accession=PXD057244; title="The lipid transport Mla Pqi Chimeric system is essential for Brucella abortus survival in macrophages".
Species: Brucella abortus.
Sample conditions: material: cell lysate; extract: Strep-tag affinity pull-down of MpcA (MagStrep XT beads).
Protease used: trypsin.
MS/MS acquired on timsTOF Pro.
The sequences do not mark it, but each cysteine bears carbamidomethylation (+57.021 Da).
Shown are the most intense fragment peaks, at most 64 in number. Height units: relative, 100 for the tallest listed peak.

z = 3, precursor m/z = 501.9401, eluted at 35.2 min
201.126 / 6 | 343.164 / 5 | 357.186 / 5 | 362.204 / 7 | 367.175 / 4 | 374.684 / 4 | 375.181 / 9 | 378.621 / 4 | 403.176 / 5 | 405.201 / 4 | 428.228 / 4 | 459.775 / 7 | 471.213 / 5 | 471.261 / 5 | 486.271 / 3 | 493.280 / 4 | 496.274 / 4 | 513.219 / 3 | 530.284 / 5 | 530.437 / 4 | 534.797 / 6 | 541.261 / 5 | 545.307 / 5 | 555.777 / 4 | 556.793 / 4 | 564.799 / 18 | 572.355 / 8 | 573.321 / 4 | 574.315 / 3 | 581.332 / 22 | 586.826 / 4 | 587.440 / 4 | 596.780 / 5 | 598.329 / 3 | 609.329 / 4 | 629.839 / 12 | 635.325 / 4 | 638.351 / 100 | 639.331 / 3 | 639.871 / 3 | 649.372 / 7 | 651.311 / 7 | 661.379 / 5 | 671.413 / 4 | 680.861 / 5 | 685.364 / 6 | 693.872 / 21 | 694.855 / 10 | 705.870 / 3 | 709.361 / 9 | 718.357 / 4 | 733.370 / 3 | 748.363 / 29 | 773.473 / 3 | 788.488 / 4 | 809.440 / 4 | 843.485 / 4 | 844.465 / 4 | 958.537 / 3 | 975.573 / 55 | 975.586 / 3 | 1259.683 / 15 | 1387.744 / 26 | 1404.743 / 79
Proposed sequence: VENWGLRPLTYR, 0.99
Chemical formula: C69H106N20O18
Calculated monoisotopic mass: 1502.7994 Da
Annotated peaks: 638.351 y10++, 1404.743 y11, 975.573 y8, 581.332 y9++, 693.872 y11-H2O++, 629.839 y10-NH3++, 649.372 y5, 459.775 y7++, 201.126 a2, 343.164 b3, 428.228 b7++, 496.274 precursor-NH3+++, 958.537 y8-NH3